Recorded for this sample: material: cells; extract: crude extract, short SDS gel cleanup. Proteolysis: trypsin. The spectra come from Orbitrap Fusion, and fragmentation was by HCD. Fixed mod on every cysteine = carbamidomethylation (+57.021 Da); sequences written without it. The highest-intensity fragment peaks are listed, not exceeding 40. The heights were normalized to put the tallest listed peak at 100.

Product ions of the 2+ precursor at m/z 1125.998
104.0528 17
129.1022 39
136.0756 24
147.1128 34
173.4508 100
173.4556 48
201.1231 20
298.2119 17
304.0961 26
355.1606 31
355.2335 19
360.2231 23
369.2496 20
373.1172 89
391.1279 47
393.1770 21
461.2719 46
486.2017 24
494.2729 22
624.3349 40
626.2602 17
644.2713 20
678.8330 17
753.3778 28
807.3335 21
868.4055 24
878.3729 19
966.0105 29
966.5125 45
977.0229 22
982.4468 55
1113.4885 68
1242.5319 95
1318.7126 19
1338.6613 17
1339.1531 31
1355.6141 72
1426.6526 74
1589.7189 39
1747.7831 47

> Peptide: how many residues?
20 residues long.

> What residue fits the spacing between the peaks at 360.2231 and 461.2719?
Spacing 101.0488 -> threonine (T), residue mass 101.0477.

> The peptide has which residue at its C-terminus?
Lysine, symbol K.

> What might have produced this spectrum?
GDMSIGTYALEMNDEYTNVK (confidence 0.99)

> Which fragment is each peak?
1242.5319 = y10+, 373.1172 = b4-H2O+, 1426.6526 = y12+, 1355.6141 = y11+, 1113.4885 = y9+, 982.4468 = y8+, 391.1279 = b4+, 1747.7831 = y15+, 461.2719 = y4+, 624.3349 = y5+, 1589.7189 = y13+, 129.1022 = y1-H2O+, 147.1128 = y1+, 753.3778 = y6+, 304.0961 = b3+, 486.2017 = b5-H2O+, 868.4055 = y7+, 136.0756 = Y immonium, 360.2231 = y3+, 807.3335 = b8-H2O+, 393.1770 = int(GTYA), 201.1231 = int(SI), 644.2713 = b7-H2O+, 878.3729 = b9-H2O+, 104.0528 = M immonium